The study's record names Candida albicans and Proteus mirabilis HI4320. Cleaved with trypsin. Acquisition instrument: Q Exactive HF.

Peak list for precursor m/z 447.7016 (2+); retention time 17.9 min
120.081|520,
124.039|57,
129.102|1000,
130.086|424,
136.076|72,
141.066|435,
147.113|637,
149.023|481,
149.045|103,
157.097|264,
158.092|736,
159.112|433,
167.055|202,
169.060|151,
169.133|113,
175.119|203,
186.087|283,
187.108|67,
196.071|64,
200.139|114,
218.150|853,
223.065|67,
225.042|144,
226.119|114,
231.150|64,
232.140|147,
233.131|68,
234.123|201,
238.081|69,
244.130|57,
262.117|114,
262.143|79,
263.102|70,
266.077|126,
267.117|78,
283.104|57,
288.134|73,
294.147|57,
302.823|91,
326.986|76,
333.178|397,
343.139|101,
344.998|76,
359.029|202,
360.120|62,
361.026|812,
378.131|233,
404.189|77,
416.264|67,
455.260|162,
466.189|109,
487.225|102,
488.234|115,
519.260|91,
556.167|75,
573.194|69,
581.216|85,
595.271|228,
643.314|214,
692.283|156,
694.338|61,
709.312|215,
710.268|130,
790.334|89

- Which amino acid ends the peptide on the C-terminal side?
  Lysine, symbol K.

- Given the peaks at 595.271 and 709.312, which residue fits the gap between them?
  It works out to 114.041, which fits asparagine (N) (residue mass 114.043).

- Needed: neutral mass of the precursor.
  Take the m/z, subtract 1.00728, multiply what remains by 2, and you get 893.389 Da.

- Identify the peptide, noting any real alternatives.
  1. NANFDDAK (prob. 0.99)

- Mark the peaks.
  129.102 [y1-H2O] | 218.150 [y2] | 158.092 [a2] | 147.113 [y1] | 120.081 [imm F] | 130.086 [y1-NH3] | 333.178 [y3] | 186.087 [b2] | 378.131 [internal FDD] | 595.271 [y5] | 709.312 [y6] | 692.283 [y6-NH3] | 169.060 [b2-NH3] | 200.139 [y2-H2O] | 283.104 [b3-NH3]

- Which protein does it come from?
  Phosphoenolpyruvate-protein phosphotransferase (ptsI, B4EZR7, Proteus mirabilis), residues 539 to 546.

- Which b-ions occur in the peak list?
  b2.

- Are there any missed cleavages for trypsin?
  No missed cleavages.